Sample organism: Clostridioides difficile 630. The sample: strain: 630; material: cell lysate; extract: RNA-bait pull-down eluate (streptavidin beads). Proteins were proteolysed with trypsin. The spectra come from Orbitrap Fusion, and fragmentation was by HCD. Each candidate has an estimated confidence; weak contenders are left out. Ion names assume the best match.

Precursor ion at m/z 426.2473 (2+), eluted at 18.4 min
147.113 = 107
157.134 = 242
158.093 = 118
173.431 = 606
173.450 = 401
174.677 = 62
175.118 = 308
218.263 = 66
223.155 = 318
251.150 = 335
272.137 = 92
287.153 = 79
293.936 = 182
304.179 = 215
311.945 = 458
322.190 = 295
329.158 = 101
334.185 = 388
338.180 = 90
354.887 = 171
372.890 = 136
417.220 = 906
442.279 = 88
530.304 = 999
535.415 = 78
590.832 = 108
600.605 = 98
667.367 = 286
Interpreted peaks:
- 175.118: y1 +R
- 417.220: y4 +AGN
- 530.304: y5 +L
- 667.367: y6 +H
- 334.185: y6++
- 322.190: b3 +AIH
- 158.093: y1-NH3
- 272.137: y2-NH3
- 329.158: y3-NH3
- 304.179: b3-H2O
- 157.134: a2
- 223.155: internal-IH-CO
- 251.150: internal-IH
Candidate: AIHLAGNR [0.98]
Theoretical neutral mass: 850.4773 Da
Error: +3.2 ppm
From protein: Transcriptional regulator, sigma-54-dependent (CD630_20920, Q188F9)
Residues: 67-74
Taxon: Clostridioides difficile
Measured neutral mass: 850.480 Da
Stretches of unproven order: A1-I2, A5-N7